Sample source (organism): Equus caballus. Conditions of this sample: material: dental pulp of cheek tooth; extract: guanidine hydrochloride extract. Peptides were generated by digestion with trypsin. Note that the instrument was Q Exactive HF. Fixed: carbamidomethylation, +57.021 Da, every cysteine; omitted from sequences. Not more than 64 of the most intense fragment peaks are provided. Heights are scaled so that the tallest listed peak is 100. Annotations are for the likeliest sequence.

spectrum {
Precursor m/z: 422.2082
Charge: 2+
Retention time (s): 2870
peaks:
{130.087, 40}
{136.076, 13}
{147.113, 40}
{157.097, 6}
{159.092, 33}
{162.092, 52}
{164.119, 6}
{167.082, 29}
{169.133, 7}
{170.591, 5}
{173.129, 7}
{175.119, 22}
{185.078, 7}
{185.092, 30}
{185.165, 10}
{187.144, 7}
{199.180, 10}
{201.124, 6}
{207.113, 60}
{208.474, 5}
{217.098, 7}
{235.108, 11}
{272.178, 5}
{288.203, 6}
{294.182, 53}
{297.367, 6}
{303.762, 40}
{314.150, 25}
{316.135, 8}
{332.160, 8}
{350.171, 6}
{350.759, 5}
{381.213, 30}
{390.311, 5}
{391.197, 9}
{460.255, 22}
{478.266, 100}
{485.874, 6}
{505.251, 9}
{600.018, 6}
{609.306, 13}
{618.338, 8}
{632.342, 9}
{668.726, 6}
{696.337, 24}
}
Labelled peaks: y1 (147.113), y2 (294.182), y3 (381.213), y4 (478.266), y5 (609.306), y6 (696.337), b2 (235.108), y1-NH3 (130.087), y4-H2O (460.255), b2-H2O (217.098), a2 (207.113), int. PS-CO (157.097), int. PS-H2O (167.082), int. PS (185.092), int. PSF-H2O (314.150), int. SMP (316.135), int. PSF (332.160)
Match: FSMPSFK
Probability correct: 0.99
Formula: C40H58N8O10S | Monoisotopic mass: 842.3997 Da | Precursor error: +2.6 ppm | Explained intensity: 62% | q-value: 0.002 | Protein: AHNAK nucleoprotein (AHNAK, A0A3Q2HJF2) | Residues: 1134-1140 | Measured neutral mass: 842.402 Da | Order not shown by the fragments: none